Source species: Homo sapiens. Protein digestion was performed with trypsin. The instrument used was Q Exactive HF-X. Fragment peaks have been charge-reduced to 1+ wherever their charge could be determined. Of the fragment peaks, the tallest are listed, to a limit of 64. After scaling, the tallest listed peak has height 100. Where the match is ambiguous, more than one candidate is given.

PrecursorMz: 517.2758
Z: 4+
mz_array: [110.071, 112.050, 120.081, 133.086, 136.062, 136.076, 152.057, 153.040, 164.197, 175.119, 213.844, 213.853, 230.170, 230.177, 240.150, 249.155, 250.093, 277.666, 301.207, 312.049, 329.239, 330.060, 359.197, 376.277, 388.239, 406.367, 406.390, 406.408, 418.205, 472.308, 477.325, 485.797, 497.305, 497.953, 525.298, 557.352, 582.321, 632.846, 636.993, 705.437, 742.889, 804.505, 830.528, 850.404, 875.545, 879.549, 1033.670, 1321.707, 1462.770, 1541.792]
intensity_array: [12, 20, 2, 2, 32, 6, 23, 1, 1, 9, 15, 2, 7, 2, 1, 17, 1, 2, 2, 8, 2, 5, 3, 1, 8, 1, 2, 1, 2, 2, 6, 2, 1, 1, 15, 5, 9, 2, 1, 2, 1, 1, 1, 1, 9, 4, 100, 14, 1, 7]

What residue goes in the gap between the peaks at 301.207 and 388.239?
Observed difference: 87.032. Matching residue: serine (S). Residue mass: 87.032.

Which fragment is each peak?
y1 = 175.119, y3 = 418.205, y7 = 850.404, y9++ = 632.846, y10 = 1321.707, y11++ = 742.889, y12 = 1541.792, b1 = 301.207, b2 = 388.239, b3 = 525.298, b4 = 582.321, a3 = 497.305, internal-GGK(+229.16) = 472.308, immonium H = 110.071, immonium F = 120.081, immonium Y = 136.076, intact tag = 230.170

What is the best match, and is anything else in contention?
{"(+229.16)-ASHGYGGK(+229.16)FGVEQDR": "99%"}

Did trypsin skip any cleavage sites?
Missed after K8; count 1.